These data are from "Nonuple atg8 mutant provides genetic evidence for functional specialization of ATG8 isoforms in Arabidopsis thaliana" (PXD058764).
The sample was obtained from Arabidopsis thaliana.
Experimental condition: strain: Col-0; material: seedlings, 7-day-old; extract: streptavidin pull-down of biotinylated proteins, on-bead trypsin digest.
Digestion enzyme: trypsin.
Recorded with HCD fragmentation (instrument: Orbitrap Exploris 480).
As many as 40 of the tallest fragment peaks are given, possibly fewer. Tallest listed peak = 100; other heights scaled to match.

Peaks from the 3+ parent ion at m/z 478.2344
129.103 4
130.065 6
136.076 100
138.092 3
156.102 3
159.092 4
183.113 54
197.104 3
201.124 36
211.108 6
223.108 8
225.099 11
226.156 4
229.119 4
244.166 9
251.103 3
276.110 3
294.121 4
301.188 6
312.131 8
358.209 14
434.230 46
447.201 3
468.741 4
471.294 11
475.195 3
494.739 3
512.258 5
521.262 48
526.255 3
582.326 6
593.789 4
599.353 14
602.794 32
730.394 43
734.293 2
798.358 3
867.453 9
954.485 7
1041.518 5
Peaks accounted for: 244.166 -> y(2) | 301.188 -> y(3) | 358.209 -> y(4) | 471.294 -> y(5) | 599.353 -> y(6) | 730.394 -> y(7) | 867.453 -> y(8) | 434.230 -> y(8)++ | 954.485 -> y(9) | 1041.518 -> y(10) | 521.262 -> y(10)++ | 602.794 -> y(11)++ | 229.119 -> b(2) | 129.103 -> y(1)-H2O | 226.156 -> y(2)-H2O | 582.326 -> y(6)-NH3 | 468.741 -> y(9)-H2O++ | 512.258 -> y(10)-H2O++ | 593.789 -> y(11)-H2O++ | 211.108 -> b(2)-H2O | 201.124 -> a(2) | 197.104 -> int(SH-CO) | 223.108 -> int(YS-CO) | 225.099 -> int(SH) | 251.103 -> int(YS) | 294.121 -> int(SSH-H2O) | 312.131 -> int(SSH) | 475.195 -> int(YSSH) | 136.076 -> imm. Y
Peptide: EVYSSHMQLGGPK
Est. probability: 99%
Alternative assignments: nothing close
PTMs: none | Chemical formula: C62H97N17O20S | Monoisotopic mass: 1431.6816 Da | Backbone bonds with an ion: 10 of 12 | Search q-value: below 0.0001 | Measured neutral mass: 1431.681 Da | Order not fixed by the main ion series: E1-V2, P12-K13